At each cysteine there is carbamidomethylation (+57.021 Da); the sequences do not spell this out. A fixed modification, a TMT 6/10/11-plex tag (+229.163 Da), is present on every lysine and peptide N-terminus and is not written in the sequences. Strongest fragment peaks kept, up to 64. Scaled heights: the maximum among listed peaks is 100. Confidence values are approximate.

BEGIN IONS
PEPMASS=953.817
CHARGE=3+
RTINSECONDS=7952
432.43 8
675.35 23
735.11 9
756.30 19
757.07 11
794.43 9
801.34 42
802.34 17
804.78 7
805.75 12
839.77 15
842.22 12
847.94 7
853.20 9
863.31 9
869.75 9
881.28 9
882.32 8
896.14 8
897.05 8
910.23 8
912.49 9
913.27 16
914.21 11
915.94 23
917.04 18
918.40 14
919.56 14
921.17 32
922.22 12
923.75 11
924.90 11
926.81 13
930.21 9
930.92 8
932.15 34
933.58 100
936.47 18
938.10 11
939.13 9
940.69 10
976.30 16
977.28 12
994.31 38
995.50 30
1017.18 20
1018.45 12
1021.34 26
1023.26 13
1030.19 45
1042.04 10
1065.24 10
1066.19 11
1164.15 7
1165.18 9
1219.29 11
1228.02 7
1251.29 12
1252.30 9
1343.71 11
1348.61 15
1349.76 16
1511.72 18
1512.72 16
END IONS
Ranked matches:
- HNSLLSLPQEPYSFSEPAQQAMR (probable)
Monoisotopic mass: 2858.4224 Da
Stretches of unproven order: H1-L5, P8-E10, P11-Y12, S13-F14, P17-R23
Fragment matches: y13^2 756.30 | b5 794.43 | y7 801.34 | y7+i 802.34 | b12^2 804.78 | b6-H2O 863.31 | b6 881.28 | y8 930.21 | y16^2 933.58 | b7 994.31 | b7+i 995.50 | y9 1017.18 | b16^2 1030.19 | y11 1251.29 | y11+i 1252.30 | b10 1348.61 | b10+i 1349.76 | y13 1511.72 | y13+i 1512.72

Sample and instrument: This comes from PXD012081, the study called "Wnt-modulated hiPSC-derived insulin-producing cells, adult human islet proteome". Sample species: Homo sapiens. Protease used: trypsin. Fragment spectra were generated by CID and measured on Orbitrap Fusion. The fragment scans are low resolution (about ±0.5 m/z).